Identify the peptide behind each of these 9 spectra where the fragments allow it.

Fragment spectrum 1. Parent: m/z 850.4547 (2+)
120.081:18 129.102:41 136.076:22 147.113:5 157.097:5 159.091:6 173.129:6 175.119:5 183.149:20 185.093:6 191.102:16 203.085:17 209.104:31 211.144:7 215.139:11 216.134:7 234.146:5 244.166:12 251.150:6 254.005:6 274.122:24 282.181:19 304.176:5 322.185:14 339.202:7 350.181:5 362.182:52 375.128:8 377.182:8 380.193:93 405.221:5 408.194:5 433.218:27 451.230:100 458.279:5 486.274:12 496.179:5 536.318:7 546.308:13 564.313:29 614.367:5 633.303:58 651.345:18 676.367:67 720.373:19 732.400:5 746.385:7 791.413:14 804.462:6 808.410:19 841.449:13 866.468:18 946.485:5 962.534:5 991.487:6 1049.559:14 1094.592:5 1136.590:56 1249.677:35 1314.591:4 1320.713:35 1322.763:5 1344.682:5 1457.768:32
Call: EIHALSSASKPLAGFTA (prob. 99%)
Mass error: +0.4 ppm | Explained intensity: 69% | Organism: Nematostella vectensis | Observed mass: 1698.895 Da
Interpreted peaks: F immonium 120.08, int(PL-CO) 183.15, y2 191.10, int(HA) 209.10, int(PL) 211.14, a2 215.14, int(SK) 216.13, int(IH) 251.15, int(PLA) 282.18, int(IHA) 322.19, int(PLAG) 339.20, b3-H2O 362.18, y4-H2O 377.18, b3 380.19, b4-H2O 433.22, b4 451.23, int(PLAGF) 486.27, a5 536.32, b5-H2O 546.31, b5 564.31, b6 651.35, y7 676.37, b7-H2O 720.37, y8 804.46, p-H2O++ 841.45, y10 962.53, y11 1049.56, y12 1136.59, y13 1249.68, y14 1320.71, y15 1457.77

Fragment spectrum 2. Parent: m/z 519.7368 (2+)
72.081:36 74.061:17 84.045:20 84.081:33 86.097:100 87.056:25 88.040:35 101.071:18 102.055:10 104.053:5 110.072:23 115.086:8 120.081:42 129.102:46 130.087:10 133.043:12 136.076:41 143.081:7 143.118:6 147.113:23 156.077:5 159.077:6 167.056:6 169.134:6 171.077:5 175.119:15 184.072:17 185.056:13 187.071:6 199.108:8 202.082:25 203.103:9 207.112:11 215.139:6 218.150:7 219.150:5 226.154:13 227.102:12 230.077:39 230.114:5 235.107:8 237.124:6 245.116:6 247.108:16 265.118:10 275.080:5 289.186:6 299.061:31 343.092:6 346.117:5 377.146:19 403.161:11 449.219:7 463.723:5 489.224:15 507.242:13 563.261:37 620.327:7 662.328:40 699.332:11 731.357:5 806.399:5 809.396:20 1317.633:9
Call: NDFVNC[Carbamidomethyl]AAK (prob. 99%)
Mass error: -0.9 ppm | Explained intensity: 45% | Organism: Nematostella vectensis | Observed mass: 1037.459 Da
Interpreted peaks: V immonium 72.08, K-NH3 immonium 84.08, a1 87.06, D immonium 88.04, F immonium 120.08, y1-H2O 129.10, y1-NH3 130.09, C(cam) immonium 133.04, y1 147.11, a2 202.08, y2 218.15, b2 230.08, y3 289.19, int(NC[Carbamidomethyl]A) 346.12, b3 377.15, y4 449.22, y5 563.26, y6 662.33, y7 809.40

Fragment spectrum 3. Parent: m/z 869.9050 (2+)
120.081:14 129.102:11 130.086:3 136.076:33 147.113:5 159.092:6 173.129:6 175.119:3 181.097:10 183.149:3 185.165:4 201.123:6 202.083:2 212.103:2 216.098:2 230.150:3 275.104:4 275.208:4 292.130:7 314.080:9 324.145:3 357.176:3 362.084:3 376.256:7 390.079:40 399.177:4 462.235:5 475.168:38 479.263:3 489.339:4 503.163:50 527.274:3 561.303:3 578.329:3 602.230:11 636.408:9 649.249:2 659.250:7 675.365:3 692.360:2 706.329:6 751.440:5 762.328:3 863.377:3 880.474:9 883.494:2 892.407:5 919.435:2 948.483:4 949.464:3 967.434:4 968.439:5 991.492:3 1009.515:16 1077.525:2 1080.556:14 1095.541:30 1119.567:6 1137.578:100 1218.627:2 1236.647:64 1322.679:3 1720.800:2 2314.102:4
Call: C[Pyro-carbamidomethyl]DMIVGAEEDFLTKK (prob. 70%)
Observed mass: 1737.795 Da
Interpreted peaks: F immonium 120.08, y1-H2O 129.10, y1-NH3 130.09, y1 147.11, int(TK) 230.15, y2 275.21, int(VGAE) 357.18, a3 362.08, y3 376.26, b3 390.08, a4 475.17, y4 489.34, b4 503.16, b5 602.23, y5 636.41, b6 659.25, y12++ 675.37, y6 751.44, y7 880.47, y8 1009.52, y9 1080.56, y10-H2O 1119.57, y10 1137.58, y11-H2O 1218.63, y11 1236.65

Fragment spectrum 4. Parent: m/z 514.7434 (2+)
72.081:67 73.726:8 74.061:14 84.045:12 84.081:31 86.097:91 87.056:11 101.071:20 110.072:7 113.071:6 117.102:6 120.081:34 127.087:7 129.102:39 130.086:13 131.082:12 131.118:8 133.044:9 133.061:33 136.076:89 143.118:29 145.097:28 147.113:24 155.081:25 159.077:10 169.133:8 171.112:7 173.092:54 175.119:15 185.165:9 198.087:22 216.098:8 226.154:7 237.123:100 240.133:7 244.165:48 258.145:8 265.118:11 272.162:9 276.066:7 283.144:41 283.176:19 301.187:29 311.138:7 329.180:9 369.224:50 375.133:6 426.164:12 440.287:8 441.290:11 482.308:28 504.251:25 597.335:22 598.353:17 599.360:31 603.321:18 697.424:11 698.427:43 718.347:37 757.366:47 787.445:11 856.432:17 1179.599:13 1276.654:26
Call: YFDVGSNAR (prob. 60%)
Observed mass: 1027.472 Da
Interpreted peaks: V immonium 72.08, N immonium 87.06, F immonium 120.08, Y immonium 136.08, y1 175.12, a2 283.14, b2 311.14, b3 426.16, y5 504.25, y6 603.32, y7 718.35

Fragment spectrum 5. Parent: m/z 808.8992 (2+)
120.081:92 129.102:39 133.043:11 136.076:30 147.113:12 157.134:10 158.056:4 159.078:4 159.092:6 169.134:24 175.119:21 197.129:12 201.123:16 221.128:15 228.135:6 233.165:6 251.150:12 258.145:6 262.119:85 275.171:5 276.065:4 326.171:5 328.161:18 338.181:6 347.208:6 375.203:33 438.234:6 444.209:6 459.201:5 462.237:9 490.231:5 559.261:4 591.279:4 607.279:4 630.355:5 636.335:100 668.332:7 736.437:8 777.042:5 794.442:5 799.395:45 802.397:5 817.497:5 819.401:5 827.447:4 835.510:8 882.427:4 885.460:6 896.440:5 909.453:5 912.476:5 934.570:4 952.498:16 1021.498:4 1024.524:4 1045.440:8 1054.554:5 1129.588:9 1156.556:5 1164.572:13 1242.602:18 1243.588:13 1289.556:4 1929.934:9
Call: [Carbamyl]-AFISDQLYPTYQK (prob. 85%)
Mass error: -2.7 ppm | Explained intensity: 59% | Organism: Nematostella vectensis | Observed mass: 1615.784 Da
Interpreted peaks: F immonium 120.08, y1-H2O 129.10, Y immonium 136.08, y1 147.11, int(IS) 201.12, y2-NH3 258.15, b2 262.12, y2 275.17, a3 347.21, b3 375.20, y3 438.23, int(ISDQ) 444.21, b4 462.24, int(PTYQ) 490.23, y5 636.34, y6 799.40, y7 912.48, y10 1242.60

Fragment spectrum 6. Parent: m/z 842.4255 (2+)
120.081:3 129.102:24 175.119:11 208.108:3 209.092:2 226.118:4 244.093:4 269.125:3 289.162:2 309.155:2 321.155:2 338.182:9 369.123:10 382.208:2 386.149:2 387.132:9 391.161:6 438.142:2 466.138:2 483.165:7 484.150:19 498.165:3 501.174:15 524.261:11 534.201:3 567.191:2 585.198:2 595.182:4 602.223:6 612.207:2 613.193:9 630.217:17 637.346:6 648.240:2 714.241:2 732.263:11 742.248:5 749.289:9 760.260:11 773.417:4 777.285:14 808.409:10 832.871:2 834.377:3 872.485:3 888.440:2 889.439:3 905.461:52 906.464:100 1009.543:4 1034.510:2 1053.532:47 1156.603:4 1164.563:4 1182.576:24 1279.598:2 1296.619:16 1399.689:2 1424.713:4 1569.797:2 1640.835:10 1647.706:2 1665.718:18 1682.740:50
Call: [Carbamyl]-AGLQDFHVIEIENR (prob. 35%)
Observed mass: 1682.836 Da
Interpreted peaks: F immonium 120.08, y1 175.12, y2 289.16, y6 773.42, y7 872.49, y8 1009.54, y9 1156.60, y11 1399.69, y13 1569.80

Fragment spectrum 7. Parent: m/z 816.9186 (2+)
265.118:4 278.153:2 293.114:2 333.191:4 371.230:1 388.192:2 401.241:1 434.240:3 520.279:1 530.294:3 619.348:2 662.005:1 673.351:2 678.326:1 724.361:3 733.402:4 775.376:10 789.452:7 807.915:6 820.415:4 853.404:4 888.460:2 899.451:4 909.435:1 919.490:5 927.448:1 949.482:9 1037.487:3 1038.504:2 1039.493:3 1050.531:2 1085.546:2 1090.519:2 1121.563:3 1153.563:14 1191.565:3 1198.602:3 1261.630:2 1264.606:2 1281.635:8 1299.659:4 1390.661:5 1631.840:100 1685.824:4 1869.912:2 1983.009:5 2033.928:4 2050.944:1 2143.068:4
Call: KLENGEIDWLTWK isolated at M+1 (prob. 90%)
Explained intensity: 56% | Organism: Nematostella vectensis | Observed mass: 1631.823 Da (M+1 peak)
Interpreted peaks: y2 333.19, b3 371.23, y3 434.24, y4-NH3 530.29, y5 733.40, p-NH3++ 807.92, b8 899.45, b9 1085.55, b10 1198.60, y10 1261.63, b11-H2O 1281.64, b11 1299.66, y11 1390.66, p 1631.84

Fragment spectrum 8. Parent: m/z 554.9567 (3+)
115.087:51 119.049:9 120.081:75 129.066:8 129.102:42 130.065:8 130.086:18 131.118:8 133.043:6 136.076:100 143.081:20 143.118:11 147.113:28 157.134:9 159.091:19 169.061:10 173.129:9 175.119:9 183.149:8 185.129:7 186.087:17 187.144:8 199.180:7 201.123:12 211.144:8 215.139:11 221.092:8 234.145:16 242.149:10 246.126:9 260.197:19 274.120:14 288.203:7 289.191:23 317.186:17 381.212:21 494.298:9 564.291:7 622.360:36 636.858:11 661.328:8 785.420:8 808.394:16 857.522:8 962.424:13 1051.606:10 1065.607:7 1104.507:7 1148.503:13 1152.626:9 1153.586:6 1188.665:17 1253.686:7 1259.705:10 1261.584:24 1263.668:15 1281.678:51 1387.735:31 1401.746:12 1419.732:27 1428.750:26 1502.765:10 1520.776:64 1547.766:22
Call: [Carbamyl]-VTC[Carbamidomethyl]AHGHGQIWLIK (prob. 85%)
Mass error: +1.3 ppm | Explained intensity: 32% | Organism: Nematostella vectensis | Observed mass: 1661.848 Da
Interpreted peaks: a1 115.09, y1-H2O 129.10, y1-NH3 130.09, C(cam) immonium 133.04, b1 143.08, y1 147.11, W immonium 159.09, y3++ 187.14, y2 260.20, y7 857.52, y9 1051.61, b10 1104.51, y10 1188.67, y11 1259.71, y12 1419.73, y13-H2O 1502.77, y13 1520.78

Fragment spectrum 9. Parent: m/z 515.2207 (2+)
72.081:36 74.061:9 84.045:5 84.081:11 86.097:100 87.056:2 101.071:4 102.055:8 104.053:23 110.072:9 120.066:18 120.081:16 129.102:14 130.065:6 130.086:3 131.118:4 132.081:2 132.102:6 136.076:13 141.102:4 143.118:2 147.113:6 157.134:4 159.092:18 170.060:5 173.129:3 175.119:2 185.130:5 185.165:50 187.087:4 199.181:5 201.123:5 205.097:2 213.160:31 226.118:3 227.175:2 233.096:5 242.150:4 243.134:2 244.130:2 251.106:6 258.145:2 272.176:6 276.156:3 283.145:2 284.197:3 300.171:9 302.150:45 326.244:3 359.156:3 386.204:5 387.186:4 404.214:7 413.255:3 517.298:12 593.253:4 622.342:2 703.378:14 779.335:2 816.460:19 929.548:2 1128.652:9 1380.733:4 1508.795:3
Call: DKDSFWMT (prob. 70%)
Observed mass: 1028.427 Da
Interpreted peaks: T immonium 74.06, K-NH3 immonium 84.08, y1-H2O 102.06, M immonium 104.05, y1 120.07, F immonium 120.08, W immonium 159.09, b2-H2O 226.12, y2-H2O 233.10, b2 244.13, y2 251.11, b3 359.16, b5 593.25, b6 779.34

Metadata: The sample derives from Nematostella vectensis. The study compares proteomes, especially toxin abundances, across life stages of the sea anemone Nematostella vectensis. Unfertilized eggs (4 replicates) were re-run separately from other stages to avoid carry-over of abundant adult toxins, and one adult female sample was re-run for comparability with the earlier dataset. Digestion protease: trypsin. For these measurements the instrument was Q Exactive. Fragments with a clear isotope pattern were recalculated as singly charged ions.